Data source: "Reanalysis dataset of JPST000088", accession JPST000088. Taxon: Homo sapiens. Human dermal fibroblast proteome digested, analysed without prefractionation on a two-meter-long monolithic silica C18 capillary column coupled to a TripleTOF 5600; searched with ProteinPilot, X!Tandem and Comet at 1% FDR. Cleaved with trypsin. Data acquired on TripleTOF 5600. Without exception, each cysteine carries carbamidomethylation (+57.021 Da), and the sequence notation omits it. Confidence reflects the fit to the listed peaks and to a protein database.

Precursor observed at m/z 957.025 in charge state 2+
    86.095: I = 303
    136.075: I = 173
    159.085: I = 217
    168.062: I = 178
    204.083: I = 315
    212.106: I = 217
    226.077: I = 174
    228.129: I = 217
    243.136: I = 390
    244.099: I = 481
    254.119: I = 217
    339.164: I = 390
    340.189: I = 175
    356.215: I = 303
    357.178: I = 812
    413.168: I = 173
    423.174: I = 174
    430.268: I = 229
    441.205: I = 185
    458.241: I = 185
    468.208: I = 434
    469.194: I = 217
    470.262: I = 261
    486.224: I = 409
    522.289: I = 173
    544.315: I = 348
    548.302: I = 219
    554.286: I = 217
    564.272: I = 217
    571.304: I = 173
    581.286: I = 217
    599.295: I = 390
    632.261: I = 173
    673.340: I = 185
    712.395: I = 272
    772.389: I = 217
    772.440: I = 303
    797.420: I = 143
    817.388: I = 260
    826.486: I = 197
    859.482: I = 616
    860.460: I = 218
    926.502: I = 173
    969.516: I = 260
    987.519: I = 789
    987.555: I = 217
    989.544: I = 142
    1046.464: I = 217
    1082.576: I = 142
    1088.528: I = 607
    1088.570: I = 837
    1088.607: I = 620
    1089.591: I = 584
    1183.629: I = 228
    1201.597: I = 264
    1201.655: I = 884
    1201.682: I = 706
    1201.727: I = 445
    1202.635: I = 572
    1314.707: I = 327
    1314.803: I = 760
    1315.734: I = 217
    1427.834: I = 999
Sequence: ENLELILTQSVENVGVR
Confidence: near certain, 99%
Calculated monoisotopic mass: 1912.0266 Da
Share of listed intensity explained: 42%
Cleavages seen: 8 of 16
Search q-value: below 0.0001
Protein match: Large ribosomal subunit protein bL9m (MRPL9, Q9BYD2)
Residues: 92-108
Observed mass: 1912.035 Da
Stretches of unproven order: E1-L3, Q9-S10, V11-E12, N13-R17
Fragment matches:
y13	1427.834
y11	1201.655
y10	1088.570
b3	357.178
y9	987.519
b4-H2O	468.208
b4	486.224
b3-H2O	339.164
b5	599.295
y5	544.315
immonium L/I	86.095
internal-LEL	356.215
y7	772.440
b6	712.395
internal-NLEL	470.262
y9-H2O	969.516
y11-H2O	1183.629
b5-H2O	581.286
b4-NH3	469.194
y15-H2O²⁺	826.486
b8	926.502